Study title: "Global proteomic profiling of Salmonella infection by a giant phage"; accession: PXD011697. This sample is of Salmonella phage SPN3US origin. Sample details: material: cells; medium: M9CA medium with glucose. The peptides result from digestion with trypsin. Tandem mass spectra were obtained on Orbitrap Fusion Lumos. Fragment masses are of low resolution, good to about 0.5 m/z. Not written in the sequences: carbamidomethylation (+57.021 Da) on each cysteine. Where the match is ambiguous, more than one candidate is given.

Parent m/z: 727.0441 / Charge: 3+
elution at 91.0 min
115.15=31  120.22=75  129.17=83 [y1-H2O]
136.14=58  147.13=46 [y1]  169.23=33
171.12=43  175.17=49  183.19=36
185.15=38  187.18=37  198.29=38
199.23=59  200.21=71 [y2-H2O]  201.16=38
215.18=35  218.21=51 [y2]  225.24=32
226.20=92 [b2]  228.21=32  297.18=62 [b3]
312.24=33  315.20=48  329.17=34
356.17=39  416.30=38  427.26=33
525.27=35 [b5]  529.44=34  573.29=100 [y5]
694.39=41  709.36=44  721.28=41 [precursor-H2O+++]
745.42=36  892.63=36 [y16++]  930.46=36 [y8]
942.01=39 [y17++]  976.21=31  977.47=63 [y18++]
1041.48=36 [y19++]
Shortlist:
1. PQAVEQQVAGLKEEVPEEAK	99%
PTMs: none
Error: -2.9 ppm
Explained intensity: 43%
Bonds covered: 9 of 19
Termini: one end was not made by the enzyme
Residues the ladder does not order: Q6-K12, E13-V15, P16-E18